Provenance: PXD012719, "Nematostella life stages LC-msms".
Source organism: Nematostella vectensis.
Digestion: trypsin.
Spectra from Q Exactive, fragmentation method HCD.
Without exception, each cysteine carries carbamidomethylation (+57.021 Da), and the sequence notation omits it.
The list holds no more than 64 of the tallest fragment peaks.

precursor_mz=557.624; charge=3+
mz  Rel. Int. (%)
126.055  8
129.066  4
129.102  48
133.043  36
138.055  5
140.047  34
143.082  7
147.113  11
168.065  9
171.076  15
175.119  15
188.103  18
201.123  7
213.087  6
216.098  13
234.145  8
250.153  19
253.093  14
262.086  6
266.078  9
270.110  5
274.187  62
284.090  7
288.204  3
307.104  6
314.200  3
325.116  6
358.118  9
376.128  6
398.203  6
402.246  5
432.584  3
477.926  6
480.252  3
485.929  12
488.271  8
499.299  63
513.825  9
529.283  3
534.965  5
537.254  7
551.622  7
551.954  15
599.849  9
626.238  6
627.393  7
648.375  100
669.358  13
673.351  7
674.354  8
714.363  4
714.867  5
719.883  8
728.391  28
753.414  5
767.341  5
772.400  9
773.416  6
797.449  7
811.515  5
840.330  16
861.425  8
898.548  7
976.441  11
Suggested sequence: NTCPGDKSALKPGGLR
Assignment confidence: firm
Could also be: none found
Mods: only the fixed ones | Explained intensity: 51% | Backbone bonds with an ion: 11 of 15 | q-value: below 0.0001 | Measured neutral mass: 1669.850 Da | Stretches of unproven order: N1-T2, G5-D6, A9-L10
Peak annotations:
ion	m/z
y(13)^2	648.38
y(5)	499.30
immonium C(cam)	133.04
y(14)^2	728.39
y(5)^2	250.15
a(2)	188.10
p-NH3^3	551.95
y(1)	175.12
b(2)	216.10
y(14)^3	485.93
b(3)-H2O	358.12
y(10)^2	513.83
y(12)^2	599.85
y(14)-NH3^2	719.88
p-H2O^3	551.62
y(9)	898.55
y(6)	627.39
int PGDK	398.20
b(3)	376.13
int TC	262.09
y(4)	402.25
y(8)	811.52
int PGD	270.11
y(13)^3	432.58
y(2)	288.20
y(6)^2	314.20